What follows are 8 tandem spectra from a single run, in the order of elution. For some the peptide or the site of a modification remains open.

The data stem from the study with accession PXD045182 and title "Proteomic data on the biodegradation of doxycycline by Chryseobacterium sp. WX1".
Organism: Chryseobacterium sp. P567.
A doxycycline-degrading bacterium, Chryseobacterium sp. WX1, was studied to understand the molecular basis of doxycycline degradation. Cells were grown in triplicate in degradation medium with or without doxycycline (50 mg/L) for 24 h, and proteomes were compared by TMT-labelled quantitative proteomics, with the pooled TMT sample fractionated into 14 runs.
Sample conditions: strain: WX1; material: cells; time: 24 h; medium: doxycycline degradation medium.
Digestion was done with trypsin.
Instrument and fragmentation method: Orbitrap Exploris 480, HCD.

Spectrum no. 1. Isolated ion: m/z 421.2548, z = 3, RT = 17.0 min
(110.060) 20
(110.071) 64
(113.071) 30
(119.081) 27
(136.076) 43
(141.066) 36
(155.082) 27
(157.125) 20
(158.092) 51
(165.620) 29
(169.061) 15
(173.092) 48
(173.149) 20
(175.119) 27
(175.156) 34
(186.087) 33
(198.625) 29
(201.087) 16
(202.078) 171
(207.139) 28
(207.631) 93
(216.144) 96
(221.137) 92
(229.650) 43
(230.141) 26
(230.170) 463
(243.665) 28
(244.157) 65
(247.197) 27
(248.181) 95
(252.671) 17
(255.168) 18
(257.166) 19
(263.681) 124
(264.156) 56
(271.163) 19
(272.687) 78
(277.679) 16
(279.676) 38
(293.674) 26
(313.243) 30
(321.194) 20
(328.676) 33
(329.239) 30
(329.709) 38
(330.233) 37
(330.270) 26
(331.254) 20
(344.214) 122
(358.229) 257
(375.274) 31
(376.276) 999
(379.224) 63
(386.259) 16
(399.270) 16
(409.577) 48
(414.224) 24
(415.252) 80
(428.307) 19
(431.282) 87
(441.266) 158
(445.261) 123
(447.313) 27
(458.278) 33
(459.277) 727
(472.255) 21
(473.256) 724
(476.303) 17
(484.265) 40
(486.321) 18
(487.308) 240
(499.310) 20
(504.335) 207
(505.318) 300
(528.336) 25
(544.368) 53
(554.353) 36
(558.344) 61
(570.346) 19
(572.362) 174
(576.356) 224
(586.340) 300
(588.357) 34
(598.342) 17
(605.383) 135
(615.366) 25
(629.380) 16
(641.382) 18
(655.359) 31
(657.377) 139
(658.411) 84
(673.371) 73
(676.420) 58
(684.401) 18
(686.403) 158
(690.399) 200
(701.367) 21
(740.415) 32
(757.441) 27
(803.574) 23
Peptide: [TMT6plex]-QTINAEK[TMT6plex] 90%
Calculated mass: 1260.7443 Da
Annotated peaks:
y1	376.276
b2	459.277
intact tag	230.170
y2	505.318
b1	358.229
y2-H2O	487.308
y3	576.356
y4	690.399
b3	572.362
b4	686.403
b2-H2O	441.266
a2	431.282
a4	658.411
precursor-H2O 3+	415.252
y4-NH3	673.371
y2-H2O 2+	244.157
y3-H2O	558.344
a3	544.368
int NA-CO	158.092
int AE-CO	173.092
y3-H2O 2+	279.676
a1	330.233
b3-H2O	554.353
int NA	186.087
b5-NH3	740.415
b5	757.441
int AE	201.087

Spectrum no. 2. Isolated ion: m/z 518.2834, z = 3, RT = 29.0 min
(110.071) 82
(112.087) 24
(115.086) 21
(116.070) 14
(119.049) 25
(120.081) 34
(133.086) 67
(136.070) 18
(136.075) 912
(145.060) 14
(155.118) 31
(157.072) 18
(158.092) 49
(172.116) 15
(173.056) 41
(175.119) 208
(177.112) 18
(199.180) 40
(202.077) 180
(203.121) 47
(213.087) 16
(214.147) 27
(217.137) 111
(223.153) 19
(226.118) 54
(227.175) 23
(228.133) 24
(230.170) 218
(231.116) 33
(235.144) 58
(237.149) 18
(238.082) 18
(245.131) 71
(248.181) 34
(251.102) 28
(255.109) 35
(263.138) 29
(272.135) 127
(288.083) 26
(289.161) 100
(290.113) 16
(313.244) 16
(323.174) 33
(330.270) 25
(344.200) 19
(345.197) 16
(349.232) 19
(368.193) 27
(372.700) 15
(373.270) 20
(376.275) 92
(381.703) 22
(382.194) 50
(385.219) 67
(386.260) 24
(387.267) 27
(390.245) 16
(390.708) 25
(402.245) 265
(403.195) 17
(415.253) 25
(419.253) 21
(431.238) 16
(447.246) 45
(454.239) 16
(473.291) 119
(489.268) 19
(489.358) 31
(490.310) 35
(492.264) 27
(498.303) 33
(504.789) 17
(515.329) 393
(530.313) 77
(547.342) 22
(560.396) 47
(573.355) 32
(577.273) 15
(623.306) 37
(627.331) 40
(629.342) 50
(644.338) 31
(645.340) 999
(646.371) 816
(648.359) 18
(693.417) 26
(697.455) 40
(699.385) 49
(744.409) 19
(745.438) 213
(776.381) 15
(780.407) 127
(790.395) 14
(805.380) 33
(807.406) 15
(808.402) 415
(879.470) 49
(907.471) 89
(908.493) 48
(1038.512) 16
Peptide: K[TMT6plex]DGDYVMLLNR 70%; [TMT6plex]-KDGDYVMLLNR 20%
Annotated peaks under the best match:
b4	645.340
immonium Y	136.075
y5	646.371
b5	808.402
y4	515.329
y3	402.245
intact tag	230.170
y6	745.438
y1	175.119
a5	780.407
y2-NH3	272.135
b2	473.291
int ML-CO	217.137
y2	289.161
b6	907.471
b3	530.313
int ML	245.131
y3-NH3	385.219
int YV-CO	235.144
y5-NH3	629.342
y1-NH3	158.092
y7	908.493
int VM-CO	203.121
int DG	173.056
int LL-CO	199.180
b4-H2O	627.331
y4-NH3	498.303
b4 2+	323.174
int VM	231.116
int YV	263.138
int DGD	288.083
a1	330.270
immonium R-NH3	112.087
int LN	228.133
int LL	227.175
int VML	344.200
b2 2+	237.149
b7	1038.512
b6 2+	454.239
int DG-CO	145.060
b5-H2O	790.395

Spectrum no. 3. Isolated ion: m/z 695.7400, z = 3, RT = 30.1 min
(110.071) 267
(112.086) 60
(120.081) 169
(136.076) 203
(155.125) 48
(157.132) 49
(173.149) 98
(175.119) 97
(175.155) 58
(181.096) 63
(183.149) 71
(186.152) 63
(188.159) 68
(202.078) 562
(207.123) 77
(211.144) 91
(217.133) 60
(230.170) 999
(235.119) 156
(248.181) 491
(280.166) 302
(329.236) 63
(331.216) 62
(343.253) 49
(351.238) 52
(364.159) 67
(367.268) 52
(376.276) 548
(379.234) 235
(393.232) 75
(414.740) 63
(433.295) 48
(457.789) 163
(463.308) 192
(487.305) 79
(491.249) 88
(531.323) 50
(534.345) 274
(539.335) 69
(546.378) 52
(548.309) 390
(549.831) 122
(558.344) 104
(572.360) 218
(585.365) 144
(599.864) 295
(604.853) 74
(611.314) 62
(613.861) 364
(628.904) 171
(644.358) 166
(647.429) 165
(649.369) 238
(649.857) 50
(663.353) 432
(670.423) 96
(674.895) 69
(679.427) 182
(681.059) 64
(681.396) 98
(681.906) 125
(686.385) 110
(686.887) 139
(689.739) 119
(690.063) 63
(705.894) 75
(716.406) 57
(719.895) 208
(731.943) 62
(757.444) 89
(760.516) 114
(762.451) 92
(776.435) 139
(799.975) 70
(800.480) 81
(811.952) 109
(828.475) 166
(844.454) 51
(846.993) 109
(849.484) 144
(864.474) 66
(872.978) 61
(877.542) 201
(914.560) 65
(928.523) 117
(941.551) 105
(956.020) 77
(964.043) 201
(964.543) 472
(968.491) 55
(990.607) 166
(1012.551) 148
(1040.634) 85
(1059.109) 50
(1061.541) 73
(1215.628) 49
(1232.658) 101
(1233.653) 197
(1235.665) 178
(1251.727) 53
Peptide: [TMT6plex]-YSE[Methyl]K[TMT6plex]DTELLASK[TMT6plex] 55%; [TMT6plex]-YSEK[TMT6plex]D[Methyl]TELLASK[TMT6plex] 30%
Annotated peaks under the best match:
intact tag	230.170
y1	376.276
b7 2+	663.353
b5 2+	548.309
y3	534.345
b8 2+	719.895
immonium Y	136.076
y2	463.308
y7	990.607
y4	647.429
b9 2+	776.435
precursor-H2O 3+	689.739
y5	760.516
b10 2+	811.952
y11 2+	846.993
b1	393.232
precursor-NH3 3+	690.063
y9 2+	731.943

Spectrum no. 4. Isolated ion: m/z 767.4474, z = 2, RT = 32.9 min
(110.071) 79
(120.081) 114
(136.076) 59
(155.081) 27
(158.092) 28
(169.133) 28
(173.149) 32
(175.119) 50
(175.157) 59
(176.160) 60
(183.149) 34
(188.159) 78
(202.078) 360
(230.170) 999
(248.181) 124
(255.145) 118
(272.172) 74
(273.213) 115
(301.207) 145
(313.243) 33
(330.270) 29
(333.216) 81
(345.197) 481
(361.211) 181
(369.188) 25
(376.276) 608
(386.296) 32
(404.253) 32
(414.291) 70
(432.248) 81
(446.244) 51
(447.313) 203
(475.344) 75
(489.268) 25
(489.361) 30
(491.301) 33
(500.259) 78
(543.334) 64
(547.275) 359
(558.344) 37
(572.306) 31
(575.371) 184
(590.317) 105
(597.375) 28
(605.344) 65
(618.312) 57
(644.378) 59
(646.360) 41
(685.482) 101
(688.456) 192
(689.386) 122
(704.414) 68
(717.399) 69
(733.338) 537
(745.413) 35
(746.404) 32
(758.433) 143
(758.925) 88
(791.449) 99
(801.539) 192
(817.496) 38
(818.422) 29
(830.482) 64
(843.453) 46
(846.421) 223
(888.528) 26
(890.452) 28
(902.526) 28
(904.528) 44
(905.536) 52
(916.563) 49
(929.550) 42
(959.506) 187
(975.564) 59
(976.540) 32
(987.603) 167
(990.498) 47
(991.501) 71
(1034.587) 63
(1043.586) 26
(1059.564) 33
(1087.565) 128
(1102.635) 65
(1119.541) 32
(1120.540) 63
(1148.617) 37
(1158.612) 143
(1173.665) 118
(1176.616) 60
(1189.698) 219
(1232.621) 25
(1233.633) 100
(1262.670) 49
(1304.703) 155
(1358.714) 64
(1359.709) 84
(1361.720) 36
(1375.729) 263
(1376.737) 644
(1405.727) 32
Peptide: [TMT6plex]-N[Deamidated]TISAIVNDK[TMT6plex] 99%
Calculated mass: 1532.8816 Da
Annotated peaks:
intact tag	230.170
y1	376.276
b1	345.197
y9	1189.698
b9	1158.612
b5	717.399
y4	704.414
y3	605.344
b6	830.482
y7	975.564
b2	446.244
b7	929.550
b4	646.360
y5	817.496
y2	491.301
b8	1043.586
y6	888.528

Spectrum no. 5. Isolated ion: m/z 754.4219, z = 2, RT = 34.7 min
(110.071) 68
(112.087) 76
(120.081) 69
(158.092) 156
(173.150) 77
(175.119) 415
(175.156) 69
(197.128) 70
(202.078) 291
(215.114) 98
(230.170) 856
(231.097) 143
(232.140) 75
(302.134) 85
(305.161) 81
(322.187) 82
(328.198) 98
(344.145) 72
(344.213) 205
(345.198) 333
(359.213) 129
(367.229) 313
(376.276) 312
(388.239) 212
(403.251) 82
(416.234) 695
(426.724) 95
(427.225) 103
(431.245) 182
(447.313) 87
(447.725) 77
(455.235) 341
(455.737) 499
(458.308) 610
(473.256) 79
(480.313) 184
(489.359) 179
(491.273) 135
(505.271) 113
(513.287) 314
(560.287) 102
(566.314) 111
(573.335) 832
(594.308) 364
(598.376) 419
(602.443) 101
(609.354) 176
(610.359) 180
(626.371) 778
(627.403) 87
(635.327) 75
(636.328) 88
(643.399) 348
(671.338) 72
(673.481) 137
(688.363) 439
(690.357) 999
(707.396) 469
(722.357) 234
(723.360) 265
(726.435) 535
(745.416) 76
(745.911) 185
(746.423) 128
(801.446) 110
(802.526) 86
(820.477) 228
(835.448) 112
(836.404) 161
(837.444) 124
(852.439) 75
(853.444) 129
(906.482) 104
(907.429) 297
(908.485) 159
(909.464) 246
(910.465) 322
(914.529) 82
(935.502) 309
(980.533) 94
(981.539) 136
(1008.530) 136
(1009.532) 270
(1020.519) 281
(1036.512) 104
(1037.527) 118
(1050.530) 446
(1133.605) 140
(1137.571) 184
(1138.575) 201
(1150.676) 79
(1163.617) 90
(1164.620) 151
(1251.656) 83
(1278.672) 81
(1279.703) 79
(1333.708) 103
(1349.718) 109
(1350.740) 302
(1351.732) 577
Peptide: [TMT6plex]-NSYIIN[Deamidated]DILGR 99%
Calculated mass: 1506.8245 Da
Annotated peaks:
intact tag	230.170
y5	573.335
y4	458.308
b4	707.396
b7	1050.530
y6	688.363
y1	175.119
b3	594.308
b6	935.502
b5	820.477
b1	344.213
precursor-NH3 2+	745.911
b2	431.245
y1-NH3	158.092
y10	1164.620
a3	566.314
y7	801.446
b10	1333.708
y2-NH3	215.114
y3-NH3	328.198
b8	1163.617
y8	914.529
a2	403.251
precursor-H2O 2+	745.416
immonium R-NH3	112.087
y2	232.140
y6-NH3	671.338
int IN[Deamidated]D	344.145

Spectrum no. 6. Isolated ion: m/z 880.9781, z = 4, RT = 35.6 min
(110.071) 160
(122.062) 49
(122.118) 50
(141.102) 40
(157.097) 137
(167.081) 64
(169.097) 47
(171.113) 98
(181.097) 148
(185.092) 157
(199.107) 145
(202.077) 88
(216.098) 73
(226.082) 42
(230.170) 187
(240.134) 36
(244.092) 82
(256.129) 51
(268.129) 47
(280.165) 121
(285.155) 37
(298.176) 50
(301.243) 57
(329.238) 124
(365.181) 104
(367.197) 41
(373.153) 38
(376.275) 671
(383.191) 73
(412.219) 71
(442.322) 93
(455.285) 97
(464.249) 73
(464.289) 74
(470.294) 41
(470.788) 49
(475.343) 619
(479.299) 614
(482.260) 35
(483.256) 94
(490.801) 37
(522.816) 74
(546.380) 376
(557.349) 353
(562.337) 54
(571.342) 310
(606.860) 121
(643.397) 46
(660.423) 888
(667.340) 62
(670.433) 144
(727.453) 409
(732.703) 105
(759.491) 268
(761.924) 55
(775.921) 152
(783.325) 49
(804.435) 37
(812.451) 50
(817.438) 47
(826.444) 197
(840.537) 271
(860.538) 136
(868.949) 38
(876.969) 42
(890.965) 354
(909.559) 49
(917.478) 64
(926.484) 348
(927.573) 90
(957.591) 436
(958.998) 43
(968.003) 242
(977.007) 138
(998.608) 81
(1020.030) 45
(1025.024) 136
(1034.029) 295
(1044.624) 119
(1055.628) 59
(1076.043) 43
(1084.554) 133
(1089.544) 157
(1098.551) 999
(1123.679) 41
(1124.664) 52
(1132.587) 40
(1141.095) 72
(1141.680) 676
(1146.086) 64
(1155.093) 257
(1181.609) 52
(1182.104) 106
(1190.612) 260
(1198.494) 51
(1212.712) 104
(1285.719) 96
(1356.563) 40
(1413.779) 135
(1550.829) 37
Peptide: [TMT6plex]-VIDLGLSAGAER[Deamidated]HTEATN[Deamidated]EIAPSPTVNAVK[TMT6plex] 99%
Calculated mass: 3519.8826 Da
Annotated peaks:
b19 2+	1098.551
y4	660.423
y9	1141.680
y1	376.275
y2	475.343
y7 2+	479.299
y7	957.591
b5	727.453
y3	546.380
b3	557.349
y9 2+	571.342
b18 2+	1034.029
b6	840.537
y5	759.491
b21 2+	1190.612
b20 2+	1155.093
b17-NH3 2+	968.003
intact tag	230.170
immonium H	110.071
int PS	185.092
b19-H2O 2+	1089.544
int PT-H2O	181.097
int PT	199.107
b4	670.433
int PS-CO	157.097
b18-H2O 2+	1025.024
y6	860.538
b1	329.238
y10 2+	606.860
int PTV-H2O	280.165
y8	1044.624
b21-NH3 2+	1182.104
b19 3+	732.703
y10	1212.712
int LG	171.113
int PTVNA	483.256
b2	442.322
b7	927.573
b8	998.608
y8 2+	522.816
int PSPT	383.191
int SAG	216.098
int PTVN	412.219
b20-H2O 2+	1146.086
int PS-H2O	167.081
b16-NH3 2+	917.478
b9	1055.628
a1	301.243
y9-H2O 2+	562.337
b21-H2O 2+	1181.609
int APS	256.129
int PTV	298.176
y7-NH3 2+	470.788
b7-H2O	909.559
b14-NH3 2+	817.438
int AP	169.097
y4-NH3	643.397
y7-H2O 2+	470.294
int AP-CO	141.102
int VNA	285.155
int PSPTV	482.260

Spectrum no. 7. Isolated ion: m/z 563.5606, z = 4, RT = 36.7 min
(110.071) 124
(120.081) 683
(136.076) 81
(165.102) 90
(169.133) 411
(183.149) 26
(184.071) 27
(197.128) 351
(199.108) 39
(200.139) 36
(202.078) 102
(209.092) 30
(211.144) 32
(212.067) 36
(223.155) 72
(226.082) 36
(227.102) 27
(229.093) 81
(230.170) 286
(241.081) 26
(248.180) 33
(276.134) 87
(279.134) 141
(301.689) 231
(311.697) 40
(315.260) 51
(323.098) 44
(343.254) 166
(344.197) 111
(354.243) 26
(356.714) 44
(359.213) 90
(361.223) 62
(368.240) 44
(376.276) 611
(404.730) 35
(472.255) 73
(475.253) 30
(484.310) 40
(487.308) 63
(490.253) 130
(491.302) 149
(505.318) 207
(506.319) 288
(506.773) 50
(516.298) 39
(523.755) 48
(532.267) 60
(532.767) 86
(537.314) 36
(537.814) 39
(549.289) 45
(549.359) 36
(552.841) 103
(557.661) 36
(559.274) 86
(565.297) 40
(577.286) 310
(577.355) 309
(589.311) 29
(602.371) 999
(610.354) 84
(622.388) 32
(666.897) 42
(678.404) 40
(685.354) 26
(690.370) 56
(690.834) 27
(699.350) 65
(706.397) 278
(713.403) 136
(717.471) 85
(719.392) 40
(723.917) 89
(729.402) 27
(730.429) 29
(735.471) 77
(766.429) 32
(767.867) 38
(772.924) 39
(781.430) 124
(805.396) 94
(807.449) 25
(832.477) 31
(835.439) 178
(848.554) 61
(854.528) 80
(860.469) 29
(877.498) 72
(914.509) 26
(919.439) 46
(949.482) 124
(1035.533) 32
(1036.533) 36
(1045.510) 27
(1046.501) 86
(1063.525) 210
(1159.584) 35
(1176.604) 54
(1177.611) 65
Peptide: [TMT6plex]-IYAEENNIPVFQPEK[TMT6plex] via the M+2 peak 99%
Calculated mass: 2248.2145 Da
Annotated peaks:
y3	602.371
immonium F	120.081
y1	376.276
int PV-CO	169.133
int PV	197.128
b3	577.355
b2	506.319
intact tag	230.170
b4	706.397
y3 2+	301.689
b7	1063.525
y2	505.318
b5	835.439
b1	343.254
y4-NH3	713.403
b6	949.482
int PVF	344.197
int FQ	276.134
b7-NH3	1046.501
immonium Y	136.076
int NN	229.093
int PVFQ	472.255
y5	877.498
b8 iso1	1177.611
y2-H2O	487.308
b8	1176.604
a1	315.260
y4-H2O 2+	356.714
a4	678.404
int PE-CO	199.108
y7 2+ iso1	537.814
y7 2+	537.314
a3	549.359
a7 iso1	1036.533
b8-NH3	1159.584
a7	1035.533
int IP	211.144
int PE-H2O	209.092
y4	730.429
y5-NH3	860.469
b7-H2O	1045.510
int PE	227.102
int IP-CO	183.149
a5	807.449

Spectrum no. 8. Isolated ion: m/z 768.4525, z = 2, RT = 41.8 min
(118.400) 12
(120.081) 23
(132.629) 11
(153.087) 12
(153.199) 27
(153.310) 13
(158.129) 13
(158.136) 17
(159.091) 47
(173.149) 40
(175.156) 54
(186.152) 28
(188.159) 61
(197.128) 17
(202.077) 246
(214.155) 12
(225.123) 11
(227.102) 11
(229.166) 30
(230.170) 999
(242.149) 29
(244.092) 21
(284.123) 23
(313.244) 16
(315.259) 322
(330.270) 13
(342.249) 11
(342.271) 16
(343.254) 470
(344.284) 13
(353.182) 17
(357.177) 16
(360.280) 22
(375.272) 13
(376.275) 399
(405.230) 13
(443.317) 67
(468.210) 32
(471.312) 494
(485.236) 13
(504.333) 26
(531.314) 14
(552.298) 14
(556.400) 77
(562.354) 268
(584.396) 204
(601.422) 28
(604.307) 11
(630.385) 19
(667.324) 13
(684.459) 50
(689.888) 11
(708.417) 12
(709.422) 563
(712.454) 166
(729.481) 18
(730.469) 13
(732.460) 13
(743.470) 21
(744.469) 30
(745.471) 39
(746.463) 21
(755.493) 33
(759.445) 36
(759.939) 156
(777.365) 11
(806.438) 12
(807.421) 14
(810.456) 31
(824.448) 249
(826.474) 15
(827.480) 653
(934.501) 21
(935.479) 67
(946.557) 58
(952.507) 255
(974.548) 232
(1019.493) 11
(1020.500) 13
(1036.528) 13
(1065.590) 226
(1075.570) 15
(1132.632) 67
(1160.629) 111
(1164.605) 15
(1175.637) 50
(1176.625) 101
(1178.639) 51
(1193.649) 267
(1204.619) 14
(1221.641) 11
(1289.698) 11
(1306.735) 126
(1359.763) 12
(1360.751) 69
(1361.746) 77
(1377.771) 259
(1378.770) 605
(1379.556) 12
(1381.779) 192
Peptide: [TMT6plex]-IQLQDFWK[TMT6plex] 99%
Calculated mass: 1534.8913 Da
Annotated peaks:
intact tag	230.170
b5	827.480
y3	709.422
b2	471.312
b1	343.254
y1	376.275
a1	315.259
y2	562.354
y7	1193.649
y5	952.507
y4	824.448
b6	974.548
y6	1065.590
b3	584.396
b4	712.454
precursor-NH3 2+	759.939
b7	1160.629
y7-NH3	1176.625
a3	556.400
a2	443.317
y5-NH3	935.479
a7	1132.632
a6	946.557
a4	684.459
y7-H2O	1175.637
immonium W	159.091
precursor-H2O 2+	759.445
b5-NH3	810.456
int QL	242.149
immonium F	120.081
int QD	244.092
y5-H2O	934.501
int LQD	357.177
y4-NH3	807.421
int QLQD	485.236
int QL-CO	214.155
y4-H2O	806.438